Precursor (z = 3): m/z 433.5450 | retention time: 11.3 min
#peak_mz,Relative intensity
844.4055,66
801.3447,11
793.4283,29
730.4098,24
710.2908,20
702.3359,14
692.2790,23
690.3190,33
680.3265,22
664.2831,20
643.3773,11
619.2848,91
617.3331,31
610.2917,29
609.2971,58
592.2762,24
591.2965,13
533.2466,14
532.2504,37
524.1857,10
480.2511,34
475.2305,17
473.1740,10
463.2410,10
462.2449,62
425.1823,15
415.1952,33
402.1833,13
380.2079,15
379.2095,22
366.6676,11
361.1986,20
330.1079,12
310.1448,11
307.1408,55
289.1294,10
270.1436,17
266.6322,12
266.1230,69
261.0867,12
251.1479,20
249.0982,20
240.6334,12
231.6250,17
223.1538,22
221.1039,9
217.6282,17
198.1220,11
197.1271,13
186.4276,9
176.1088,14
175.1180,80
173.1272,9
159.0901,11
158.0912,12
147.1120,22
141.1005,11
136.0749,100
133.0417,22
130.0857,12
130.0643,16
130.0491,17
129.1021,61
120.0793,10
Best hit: HQLTEASGS[Dehydrated]VC[Carbamidomethyl]K
How sure: strong, 85%
Close rivals: other - very weak, 15%
Modified residues: dehydration on S9 and carbamidomethylation on C11; Calculated mass: 1297.6085 Da; Intensity explained: 48%; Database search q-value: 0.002; Source protein: Vitellogenin-2 (vit-2, P05690); Location: 1300-1311; Taxon: Caenorhabditis elegans; Neutral mass: 1297.613 Da
Labelled peaks:
147.1120 y1
307.1408 y2
475.2305 y4
532.2504 y5
266.6322 y5^2
619.2848 y6
310.1448 y6^2
690.3190 y7
266.1230 b2
379.2095 b3
480.2511 b4
240.6334 b4^2
609.2971 b5
680.3265 b6
129.1021 y1-18
130.0857 y1-17
289.1294 y2-18
801.3447 y8-18
249.0982 b2-17
361.1986 b3-18
462.2449 b4-18
231.6250 b4-18^2
592.2762 b5-17
133.0417 imm(C(cam))

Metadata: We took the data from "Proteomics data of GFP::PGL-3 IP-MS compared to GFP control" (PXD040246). The specimen is from Caenorhabditis elegans. Sample details: material: embryos; treatment: heat stress (26 °C); extract: GFP-Trap immunoprecipitation. Digestion was done with trypsin. Peptides were fragmented with HCD and the spectra were recorded on Orbitrap Exploris 480.